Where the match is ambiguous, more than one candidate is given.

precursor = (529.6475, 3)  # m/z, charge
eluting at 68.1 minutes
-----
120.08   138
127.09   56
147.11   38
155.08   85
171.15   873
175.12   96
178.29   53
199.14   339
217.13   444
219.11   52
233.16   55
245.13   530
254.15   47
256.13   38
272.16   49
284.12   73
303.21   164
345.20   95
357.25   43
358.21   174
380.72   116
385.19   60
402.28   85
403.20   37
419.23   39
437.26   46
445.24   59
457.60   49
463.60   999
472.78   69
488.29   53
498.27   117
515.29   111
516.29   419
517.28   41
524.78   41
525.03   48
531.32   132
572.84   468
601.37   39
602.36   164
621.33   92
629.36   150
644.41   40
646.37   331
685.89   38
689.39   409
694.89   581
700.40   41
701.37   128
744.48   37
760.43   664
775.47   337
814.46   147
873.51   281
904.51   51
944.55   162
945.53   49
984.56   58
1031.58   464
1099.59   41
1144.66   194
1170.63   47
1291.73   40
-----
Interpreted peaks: 175.12: y1 +R | 303.21: y2 +K | 402.28: y3 +V | 531.32: y4 +E | 602.36: y5 +A | 689.39: y6 +S | 345.20: y6(2+) | 760.43: y7 +A | 380.72: y7(2+) | 873.51: y8 +I | 437.26: y8(2+) | 944.55: y9 +A | 472.78: y9(2+) | 1031.58: y10 +S | 516.29: y10(2+) | 1144.66: y11 +I | 572.84: y11(2+) | 1291.73: y12 +F | 646.37: y12(2+) | 694.89: y13(2+) +P | 463.60: y13(3+) | 199.14: b2 +VV | 685.89: y13-18(2+) | 171.15: a2 | 217.13: PF-28 internal | 245.13: PF internal | 254.15: ISA-18 internal | 272.16: ISA internal | 358.21: PFI internal | 419.23: FISA internal | 445.24: PFIS internal | 629.36: PFISAI internal | 120.08: Imm-F
Best match: VVPFISAIASAEVKR (firm, 99%)
Elemental formula: C73H123N19O20; Calculated monoisotopic mass: 1585.9192 Da; Precursor mass error: +0.9 ppm; Matched intensity: 80%; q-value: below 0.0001; Source protein: Ras GTPase-activating protein 3 (RASA3, Q14644)

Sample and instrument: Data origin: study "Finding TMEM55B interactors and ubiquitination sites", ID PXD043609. Source species: Homo sapiens. Sample details: strain: U2OS; material: cells; genotype: overexpression of TMEM55B-GFP; extract: GFP immunoprecipitation, gel bands. Protein cleavage by trypsin. Fragmentation: HCD; instrument: Orbitrap Fusion Lumos.